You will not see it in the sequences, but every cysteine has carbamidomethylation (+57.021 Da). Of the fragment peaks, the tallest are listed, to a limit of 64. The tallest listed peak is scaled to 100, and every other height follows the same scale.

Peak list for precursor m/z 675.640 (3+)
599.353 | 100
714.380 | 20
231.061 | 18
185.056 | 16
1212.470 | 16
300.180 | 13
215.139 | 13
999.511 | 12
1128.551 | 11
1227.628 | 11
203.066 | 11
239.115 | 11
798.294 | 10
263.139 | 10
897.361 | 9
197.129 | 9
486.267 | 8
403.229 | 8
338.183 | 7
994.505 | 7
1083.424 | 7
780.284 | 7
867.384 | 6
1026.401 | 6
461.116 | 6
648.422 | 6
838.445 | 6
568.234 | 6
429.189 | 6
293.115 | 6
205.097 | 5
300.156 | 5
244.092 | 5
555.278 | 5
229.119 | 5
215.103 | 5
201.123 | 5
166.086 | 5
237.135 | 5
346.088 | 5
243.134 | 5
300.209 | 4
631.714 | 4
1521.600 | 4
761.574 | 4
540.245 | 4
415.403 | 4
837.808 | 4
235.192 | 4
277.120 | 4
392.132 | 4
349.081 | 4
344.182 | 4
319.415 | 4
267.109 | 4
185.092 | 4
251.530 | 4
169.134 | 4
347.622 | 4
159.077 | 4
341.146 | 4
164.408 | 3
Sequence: DDDDVTHVEGEVDPVRDL 0.99
Formula: C83H129N23O36; Calculated mass: 2023.8971 Da; Backbone bonds with an ion: 11 of 17; Protein match: Obg-like ATPase 1 (ola-1, P91917); Protein positions: 127-144; Species: Caenorhabditis elegans; Residues the ladder does not order: V5-H7, P14-V15, R16-L18
Peak labels: y5 = 599.353 | y6 = 714.380 | b2 = 231.061 | b11 = 1212.470 | y5(2+) = 300.180 | y9 = 999.511 | y10 = 1128.551 | y11 = 1227.628 | a2 = 203.066 | TH internal = 239.115 | b7 = 798.294 | b8 = 897.361 | PV internal = 197.129 | y3 = 403.229 | VTH internal = 338.183 | b10 = 1083.424 | b7-H2O = 780.284 | b9 = 1026.401 | b4 = 461.116 | y2-H2O = 229.119 | DV internal = 215.103 | VT internal = 201.123 | HV internal = 237.135 | b3 = 346.088 | PV-CO internal = 169.134

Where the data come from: organism=Caenorhabditis elegans. The study asks whether the disordered C-terminal domain of the synaptonemal complex protein SYP-4 carries phosphorylation sites that regulate meiotic crossovers in C. elegans. HA-tagged SYP-4 was immunoprecipitated from meiotic nuclei of synchronised young adults (three biological replicates; two trypsin-digested, one chymotrypsin-digested) and analysed for phosphosites. There are no treatment or genotype comparisons. Experimental condition: strain: syp-4::ha(ie29); gfp::cosa-1(meIs8); genotype: HA-tagged SYP-4, GFP-tagged COSA-1; material: meiotic nuclei from germline; time: young adult (48 hours after L1); medium: peptone-enriched nematode growth medium with E. coli OP50; treatment: bait: anti-HA antibody (SYP-4::HA); extract: anti-HA immunoprecipitation, in-gel digestion. The enzyme used for digestion was chymotrypsin.